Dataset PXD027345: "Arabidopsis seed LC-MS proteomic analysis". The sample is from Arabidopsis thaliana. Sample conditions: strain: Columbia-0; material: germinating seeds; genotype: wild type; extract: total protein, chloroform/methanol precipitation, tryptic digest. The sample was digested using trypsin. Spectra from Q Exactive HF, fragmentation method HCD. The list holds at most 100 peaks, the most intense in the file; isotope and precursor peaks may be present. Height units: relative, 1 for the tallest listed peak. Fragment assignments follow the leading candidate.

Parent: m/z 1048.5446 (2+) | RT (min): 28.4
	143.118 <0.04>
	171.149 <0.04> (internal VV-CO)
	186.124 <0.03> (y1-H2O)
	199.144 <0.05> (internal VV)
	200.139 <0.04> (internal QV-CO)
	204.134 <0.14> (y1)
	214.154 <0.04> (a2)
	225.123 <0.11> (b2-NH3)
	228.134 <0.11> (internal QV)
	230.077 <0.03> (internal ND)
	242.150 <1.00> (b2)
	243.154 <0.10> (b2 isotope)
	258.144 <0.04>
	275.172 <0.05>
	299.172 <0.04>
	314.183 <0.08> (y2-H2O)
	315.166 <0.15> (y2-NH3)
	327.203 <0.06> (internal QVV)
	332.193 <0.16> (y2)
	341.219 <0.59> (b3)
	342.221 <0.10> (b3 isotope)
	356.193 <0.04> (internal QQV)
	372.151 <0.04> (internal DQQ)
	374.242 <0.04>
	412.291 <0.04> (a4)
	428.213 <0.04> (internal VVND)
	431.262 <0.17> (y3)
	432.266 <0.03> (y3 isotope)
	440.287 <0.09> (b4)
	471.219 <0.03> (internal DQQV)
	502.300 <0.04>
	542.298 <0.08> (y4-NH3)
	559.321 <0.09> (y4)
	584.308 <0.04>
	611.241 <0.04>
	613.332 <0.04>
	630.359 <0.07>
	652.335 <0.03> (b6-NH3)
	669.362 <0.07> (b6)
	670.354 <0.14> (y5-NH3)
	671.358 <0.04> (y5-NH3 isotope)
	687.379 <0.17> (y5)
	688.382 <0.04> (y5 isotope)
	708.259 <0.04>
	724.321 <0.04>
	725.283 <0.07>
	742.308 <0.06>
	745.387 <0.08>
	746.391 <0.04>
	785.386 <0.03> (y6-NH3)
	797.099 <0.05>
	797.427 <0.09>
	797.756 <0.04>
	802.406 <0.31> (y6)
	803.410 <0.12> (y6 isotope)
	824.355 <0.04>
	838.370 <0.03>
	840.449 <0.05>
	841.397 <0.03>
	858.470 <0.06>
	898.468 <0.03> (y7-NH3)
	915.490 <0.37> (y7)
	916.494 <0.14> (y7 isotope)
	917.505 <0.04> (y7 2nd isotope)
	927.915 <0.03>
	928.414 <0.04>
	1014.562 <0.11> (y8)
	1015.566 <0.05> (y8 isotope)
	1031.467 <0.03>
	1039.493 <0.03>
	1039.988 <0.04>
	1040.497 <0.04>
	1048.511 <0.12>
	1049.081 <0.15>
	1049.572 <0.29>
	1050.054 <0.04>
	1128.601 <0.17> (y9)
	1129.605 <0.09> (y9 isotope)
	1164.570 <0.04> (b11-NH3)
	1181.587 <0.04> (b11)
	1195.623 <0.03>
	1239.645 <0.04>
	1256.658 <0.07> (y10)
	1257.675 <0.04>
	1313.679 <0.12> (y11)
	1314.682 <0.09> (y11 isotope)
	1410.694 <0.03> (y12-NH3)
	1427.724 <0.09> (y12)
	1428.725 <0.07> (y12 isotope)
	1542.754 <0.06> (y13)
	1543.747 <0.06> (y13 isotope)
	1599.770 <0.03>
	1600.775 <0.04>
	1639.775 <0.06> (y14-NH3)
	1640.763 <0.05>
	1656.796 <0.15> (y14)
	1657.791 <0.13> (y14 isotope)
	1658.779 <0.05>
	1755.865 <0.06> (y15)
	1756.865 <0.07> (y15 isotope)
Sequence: IQVVNDNGQNVLDQQVQK(cam)
Estimated confidence: 75%
Precursor neutral mass: 2095.075 Da